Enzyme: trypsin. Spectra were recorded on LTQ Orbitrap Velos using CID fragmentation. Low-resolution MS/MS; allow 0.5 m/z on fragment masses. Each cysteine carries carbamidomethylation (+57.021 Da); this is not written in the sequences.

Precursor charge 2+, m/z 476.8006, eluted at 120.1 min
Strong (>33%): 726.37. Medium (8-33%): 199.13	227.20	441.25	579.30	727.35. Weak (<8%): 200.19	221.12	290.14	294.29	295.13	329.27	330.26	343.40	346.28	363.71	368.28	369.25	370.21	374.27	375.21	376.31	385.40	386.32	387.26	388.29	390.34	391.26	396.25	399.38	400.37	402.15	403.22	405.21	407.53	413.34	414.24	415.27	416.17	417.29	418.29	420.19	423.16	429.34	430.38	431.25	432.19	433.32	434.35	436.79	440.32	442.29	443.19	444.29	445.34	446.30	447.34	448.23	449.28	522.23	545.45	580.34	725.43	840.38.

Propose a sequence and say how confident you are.
  LLFGDLLR(+6)	0.99

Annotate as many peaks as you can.
294.29  y2
522.23  y4
579.30  y5
290.14  y5^2+
726.37  y6
363.71  y6^2+
227.20  b2
374.27  b3
431.25  b4
199.13  a2
403.22  a4
580.34  y5 isotope
727.35  y6 isotope

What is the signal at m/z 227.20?
The ion b2 accounts for m/z 227.20: the first 2 residues (LL), charge 1+.

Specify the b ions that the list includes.
b2, b3 and b4.

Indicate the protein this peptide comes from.
Cytoplasmic dynein 2 heavy chain 1 (DYNC2H1, Q8NCM8), residues 1228 to 1235.